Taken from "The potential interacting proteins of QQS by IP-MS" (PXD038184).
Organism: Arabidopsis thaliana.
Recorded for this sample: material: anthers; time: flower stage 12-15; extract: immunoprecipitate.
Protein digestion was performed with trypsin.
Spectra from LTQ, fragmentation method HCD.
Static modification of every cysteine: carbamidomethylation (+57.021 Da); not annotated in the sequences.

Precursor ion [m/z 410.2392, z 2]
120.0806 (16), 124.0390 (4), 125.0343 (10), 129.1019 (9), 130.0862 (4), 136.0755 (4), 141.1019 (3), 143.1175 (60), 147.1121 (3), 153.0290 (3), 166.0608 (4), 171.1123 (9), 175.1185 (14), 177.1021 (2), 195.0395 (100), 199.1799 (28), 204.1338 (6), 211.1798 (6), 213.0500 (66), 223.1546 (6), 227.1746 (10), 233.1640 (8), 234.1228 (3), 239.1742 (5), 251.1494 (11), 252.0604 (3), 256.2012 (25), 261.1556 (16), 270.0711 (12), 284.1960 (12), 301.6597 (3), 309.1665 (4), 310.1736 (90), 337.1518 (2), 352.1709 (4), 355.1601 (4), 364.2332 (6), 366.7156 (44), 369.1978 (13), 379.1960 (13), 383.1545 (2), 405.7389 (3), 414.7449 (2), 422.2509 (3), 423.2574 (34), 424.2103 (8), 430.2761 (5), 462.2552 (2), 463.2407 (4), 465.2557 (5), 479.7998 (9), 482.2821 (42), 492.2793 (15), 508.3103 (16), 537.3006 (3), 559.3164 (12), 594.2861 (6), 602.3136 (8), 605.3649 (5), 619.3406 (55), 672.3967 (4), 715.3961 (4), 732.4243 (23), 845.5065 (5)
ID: FLEAALR
Confidence in the match: favoured
Assigned peaks:
imm(F) 120.0806
y1 175.1185
a2 233.1640
b2 261.1556
y4 430.2761
y5 559.3164
y6 672.3967